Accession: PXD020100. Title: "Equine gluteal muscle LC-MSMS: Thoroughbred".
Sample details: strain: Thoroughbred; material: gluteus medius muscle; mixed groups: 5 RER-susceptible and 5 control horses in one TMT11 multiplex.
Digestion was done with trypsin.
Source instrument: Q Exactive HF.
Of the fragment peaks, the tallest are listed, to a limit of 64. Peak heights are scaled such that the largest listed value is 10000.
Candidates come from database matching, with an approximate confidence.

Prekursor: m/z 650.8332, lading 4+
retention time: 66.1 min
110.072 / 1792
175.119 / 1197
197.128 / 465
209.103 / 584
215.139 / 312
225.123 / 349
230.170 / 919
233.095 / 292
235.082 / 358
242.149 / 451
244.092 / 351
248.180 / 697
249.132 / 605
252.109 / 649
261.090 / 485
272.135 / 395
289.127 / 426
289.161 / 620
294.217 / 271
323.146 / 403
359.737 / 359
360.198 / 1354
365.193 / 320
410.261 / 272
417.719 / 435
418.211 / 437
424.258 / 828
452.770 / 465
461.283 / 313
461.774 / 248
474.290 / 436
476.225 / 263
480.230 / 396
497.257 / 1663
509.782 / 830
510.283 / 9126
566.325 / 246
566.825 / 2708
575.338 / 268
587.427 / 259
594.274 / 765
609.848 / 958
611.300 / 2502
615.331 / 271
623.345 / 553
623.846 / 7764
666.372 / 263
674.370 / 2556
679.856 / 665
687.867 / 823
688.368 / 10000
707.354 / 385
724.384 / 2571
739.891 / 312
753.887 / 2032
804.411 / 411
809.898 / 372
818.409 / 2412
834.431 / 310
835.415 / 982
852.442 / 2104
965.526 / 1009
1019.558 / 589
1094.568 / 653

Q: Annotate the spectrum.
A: y1 +R at 175.12; y2 +N at 289.16; y3 +A at 360.20; y4 +H at 497.26; y4++ at 249.13; y5 +N at 611.30; y6 +L at 724.38; y7 +Q at 852.44; y8 +I at 965.53; y9 +E at 1094.57; b1 +(+229.16)-K(+229.16) at 587.43; b1++ at 294.22; b2++ +M at 359.74; b3++ +E at 424.26; b4++ +G at 452.77; b5 +D at 1019.56; b5++ at 510.28; b6++ +L at 566.83; b7++ +N at 623.85; b8++ +E at 688.37; b9++ +M at 753.89; b10++ +E at 818.41; y2-NH3 at 272.14; y4-NH3 at 480.23; y5-NH3 at 594.27; y6-NH3 at 707.35; y7-NH3 at 835.42; y7-NH3++ at 418.21; b7-NH3++ at 615.33; b8-NH3++ at 679.86; b10-NH3++ at 809.90; internal HA at 209.10; internal ME-CO at 233.10; internal IQ at 242.15; internal NE at 244.09; internal NH at 252.11; internal ME at 261.09; internal NHA at 323.15; internal LNH at 365.19; Imm-H at 110.07; whole tag at 230.17

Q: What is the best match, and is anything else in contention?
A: {"(+229.16)-K(+229.16)MEGDLNEMEIQLNHANR": "99%"}